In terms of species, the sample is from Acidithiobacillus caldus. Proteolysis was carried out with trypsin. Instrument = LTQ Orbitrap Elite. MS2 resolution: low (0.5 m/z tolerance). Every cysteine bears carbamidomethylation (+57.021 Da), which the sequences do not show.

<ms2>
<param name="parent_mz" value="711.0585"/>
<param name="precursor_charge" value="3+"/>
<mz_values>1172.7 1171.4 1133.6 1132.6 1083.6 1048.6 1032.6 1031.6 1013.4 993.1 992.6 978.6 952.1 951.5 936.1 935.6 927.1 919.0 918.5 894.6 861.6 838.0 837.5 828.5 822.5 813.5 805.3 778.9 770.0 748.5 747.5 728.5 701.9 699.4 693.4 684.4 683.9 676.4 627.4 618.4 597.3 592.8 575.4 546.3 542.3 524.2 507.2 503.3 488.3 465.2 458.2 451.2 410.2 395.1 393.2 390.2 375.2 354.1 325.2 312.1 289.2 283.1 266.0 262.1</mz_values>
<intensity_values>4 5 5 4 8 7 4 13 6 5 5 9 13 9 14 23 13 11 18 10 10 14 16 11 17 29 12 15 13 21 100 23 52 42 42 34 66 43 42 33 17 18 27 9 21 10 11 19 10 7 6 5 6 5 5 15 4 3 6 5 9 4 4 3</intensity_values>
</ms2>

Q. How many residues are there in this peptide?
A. Number of residues: 20.

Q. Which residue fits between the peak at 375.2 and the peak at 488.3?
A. Subtraction gives 113.1, which matches the residue mass of leucine or isoleucine (L/I) (113.1).

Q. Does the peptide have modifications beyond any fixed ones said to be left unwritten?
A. No, nothing to report.

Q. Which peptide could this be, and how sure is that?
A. SAADILNRLETSLATSILDK - 0.99

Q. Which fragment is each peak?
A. 262.1 (y2); 375.2 (y3); 458.2 (b5); 488.3 (y4); 542.3 (b10++); 575.4 (y5); 592.8 (b11++); 627.4 (b12-H2O++); 676.4 (y6); 683.9 (b13-H2O++); 728.5 (b14++); 747.5 (y7); 748.5 (y7 isotope); 770.0 (b15-H2O++); 778.9 (b15++); 813.5 (b16-H2O++ or a8); 822.5 (b16++); 828.5 (y15-H2O++); 837.5 (y15++); 935.6 (b18++); 951.5 (y17++); 993.1 (b19++); 1031.6 (y10-NH3); 1032.6 (y10-NH3 isotope); 1048.6 (y10); 1083.6 (b10)

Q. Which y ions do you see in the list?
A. y2, y3, y4, y5, y6, y7, y10, y15 and y17.